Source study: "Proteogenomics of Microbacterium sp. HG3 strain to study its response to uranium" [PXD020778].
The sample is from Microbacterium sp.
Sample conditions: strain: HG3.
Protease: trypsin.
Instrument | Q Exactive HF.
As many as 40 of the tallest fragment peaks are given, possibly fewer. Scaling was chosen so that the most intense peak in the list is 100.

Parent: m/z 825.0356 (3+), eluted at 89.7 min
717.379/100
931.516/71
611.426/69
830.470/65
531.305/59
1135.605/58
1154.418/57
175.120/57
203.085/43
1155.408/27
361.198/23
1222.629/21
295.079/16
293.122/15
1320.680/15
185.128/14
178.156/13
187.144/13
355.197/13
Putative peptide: M(ox)M(ox)SEERDENPSGFTLWAVWR [99%]
Mass error: +0.5 ppm
Bond coverage: 10 of 19
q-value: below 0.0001
Precursor neutral mass: 2472.085 Da
Marked peaks: y1 at 175.120, y2 at 361.198, y4 at 531.305, y5 at 717.379, y6 at 830.470, y7 at 931.516, y9 at 1135.605, y10 at 1222.629, b2 at 295.079, b9 at 1154.418